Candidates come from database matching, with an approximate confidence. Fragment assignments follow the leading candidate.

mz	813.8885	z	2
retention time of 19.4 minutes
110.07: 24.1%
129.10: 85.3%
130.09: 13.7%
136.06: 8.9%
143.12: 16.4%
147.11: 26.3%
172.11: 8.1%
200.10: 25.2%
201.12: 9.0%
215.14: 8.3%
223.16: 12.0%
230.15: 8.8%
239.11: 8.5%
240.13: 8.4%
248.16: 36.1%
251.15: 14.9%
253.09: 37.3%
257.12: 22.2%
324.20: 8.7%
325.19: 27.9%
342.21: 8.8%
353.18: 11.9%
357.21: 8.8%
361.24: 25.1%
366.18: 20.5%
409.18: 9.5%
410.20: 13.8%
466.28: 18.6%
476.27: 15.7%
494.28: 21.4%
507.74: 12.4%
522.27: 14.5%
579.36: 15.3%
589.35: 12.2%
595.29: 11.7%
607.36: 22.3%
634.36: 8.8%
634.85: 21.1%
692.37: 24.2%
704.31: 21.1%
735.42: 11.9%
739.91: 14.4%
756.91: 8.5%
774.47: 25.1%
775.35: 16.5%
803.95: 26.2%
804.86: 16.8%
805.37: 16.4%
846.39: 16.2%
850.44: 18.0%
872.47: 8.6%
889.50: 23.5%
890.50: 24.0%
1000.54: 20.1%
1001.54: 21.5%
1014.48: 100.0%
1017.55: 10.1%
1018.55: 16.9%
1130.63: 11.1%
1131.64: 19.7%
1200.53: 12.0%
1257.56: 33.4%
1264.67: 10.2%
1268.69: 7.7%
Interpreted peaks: y7 704.31, y8 +A 775.35, y9 +A 846.39, y11 +PA 1014.48, y11^2 507.74, y13 +GE 1200.53, y14 +G 1257.56, b2 +QA 200.10, b3 +G 257.12, b3-H2O 239.11, b4-NH3 353.18, b5-NH3 410.20, b7-H2O 595.29, a2 172.11, p-NH3^2 805.37, int. PAA 240.13
Proposed sequence: QAGIGGEPAAAGAGC[Carbamidomethyl]SPR
Certainty: 0.90
Competing matches: none found
Mass error: +2.7 ppm
Bonds covered: 8 of 17
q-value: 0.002
Protein's organism: Homo sapiens
Precursor neutral mass: 1625.762 Da
Residues the ladder does not order: Q1-A2, G6-E7, P8-A9, G12-R18

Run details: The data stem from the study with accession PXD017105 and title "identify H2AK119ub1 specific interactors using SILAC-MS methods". The sample was sourced from Homo sapiens. Sample conditions: strain: HEK293T; material: nuclear extract pull-down; extract: mononucleosome pull-down, in-gel digest; bait: H2AK119ub1 mononucleosome and unmodified H2A mononucleosome mixed. Digestion was done with trypsin. MS/MS on Q Exactive, fragmentation by HCD.